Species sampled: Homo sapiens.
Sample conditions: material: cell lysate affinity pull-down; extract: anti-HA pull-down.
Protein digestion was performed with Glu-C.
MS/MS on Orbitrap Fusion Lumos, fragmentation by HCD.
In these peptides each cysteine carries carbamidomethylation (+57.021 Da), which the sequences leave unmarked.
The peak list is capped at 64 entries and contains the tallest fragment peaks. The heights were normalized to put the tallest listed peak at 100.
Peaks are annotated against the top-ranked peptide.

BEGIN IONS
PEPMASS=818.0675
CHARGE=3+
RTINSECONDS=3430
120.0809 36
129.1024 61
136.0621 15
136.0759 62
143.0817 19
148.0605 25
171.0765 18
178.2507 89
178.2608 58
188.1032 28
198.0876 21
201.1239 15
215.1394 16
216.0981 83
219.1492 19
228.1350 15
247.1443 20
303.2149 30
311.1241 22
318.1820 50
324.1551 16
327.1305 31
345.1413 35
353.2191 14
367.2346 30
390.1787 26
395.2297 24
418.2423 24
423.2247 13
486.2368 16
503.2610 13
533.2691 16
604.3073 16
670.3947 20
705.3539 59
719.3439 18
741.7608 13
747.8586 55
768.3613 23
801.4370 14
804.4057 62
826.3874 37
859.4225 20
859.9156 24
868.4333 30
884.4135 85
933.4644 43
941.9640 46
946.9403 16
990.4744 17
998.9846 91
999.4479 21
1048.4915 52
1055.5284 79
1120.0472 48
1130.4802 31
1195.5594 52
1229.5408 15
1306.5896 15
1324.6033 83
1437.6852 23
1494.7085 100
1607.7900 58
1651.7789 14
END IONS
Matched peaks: 120.0809 [Imm-F], 136.0759 [Imm-Y], 148.0605 [y1], 219.1492 [a2], 247.1443 [b2], 311.1241 [y2], 318.1820 [b3], 801.4370 [b8], 999.4479 [y9], 1130.4802 [y10], 1229.5408 [y11], 1651.7789 [y15]
Interpretation: FVAMPALAPPEVVMDPALAAQYE, carrying a sodium ion in place of a proton (+21.982 Da) at an undetermined site
Match confidence: weak, 40%
Precursor neutral mass: 2451.181 Da